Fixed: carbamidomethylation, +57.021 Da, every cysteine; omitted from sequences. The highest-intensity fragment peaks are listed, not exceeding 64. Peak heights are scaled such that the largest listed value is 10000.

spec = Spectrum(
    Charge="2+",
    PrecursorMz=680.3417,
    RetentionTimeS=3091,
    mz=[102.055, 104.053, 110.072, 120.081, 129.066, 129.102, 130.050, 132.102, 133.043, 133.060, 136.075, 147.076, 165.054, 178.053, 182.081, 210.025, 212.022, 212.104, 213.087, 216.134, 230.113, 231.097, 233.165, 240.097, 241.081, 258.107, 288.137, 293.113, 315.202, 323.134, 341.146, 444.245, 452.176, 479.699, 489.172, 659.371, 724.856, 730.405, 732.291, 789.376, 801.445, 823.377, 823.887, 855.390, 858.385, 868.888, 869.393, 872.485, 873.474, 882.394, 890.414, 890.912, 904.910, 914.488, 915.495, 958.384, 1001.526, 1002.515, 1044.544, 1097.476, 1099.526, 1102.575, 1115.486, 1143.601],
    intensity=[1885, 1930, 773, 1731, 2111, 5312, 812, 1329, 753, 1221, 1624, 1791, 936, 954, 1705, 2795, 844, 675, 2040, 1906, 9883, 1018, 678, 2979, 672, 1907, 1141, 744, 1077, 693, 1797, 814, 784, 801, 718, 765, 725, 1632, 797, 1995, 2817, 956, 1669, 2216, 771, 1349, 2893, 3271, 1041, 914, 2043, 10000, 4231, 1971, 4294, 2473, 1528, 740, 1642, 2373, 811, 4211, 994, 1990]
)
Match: EQTEAAAREEIL, confident, 99%
Mods: none; Calculated mass: 1358.6678 Da; Error: +0.8 ppm; Matched intensity: 31%; Bond coverage: 8 of 11; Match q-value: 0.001; Source protein: Alkyldihydroxyacetonephosphate synthase, peroxisomal (AGPS, O00116); Protein positions: 596-607
Fragment assignments: 132.102 = y1, 659.371 = y5, 730.405 = y6, 801.445 = y7, 872.485 = y8, 1001.526 = y9, 1102.575 = y10, 258.107 = b2, 1115.486 = b10, 240.097 = b2-H2O, 241.081 = b2-NH3, 341.146 = b3-H2O, 1097.476 = b10-H2O, 102.055 = a1, 230.113 = a2

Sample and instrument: Sample organism: Homo sapiens. Sample conditions: material: prefrontal cortex, sarkosyl-insoluble filament extract; clinical group: FTLD-TDP type C; extract: sarkosyl-insoluble, chymotrypsin digest; fraction: 1. Proteins were subjected to digestion with chymotrypsin. Measured on Q Exactive Plus (HCD).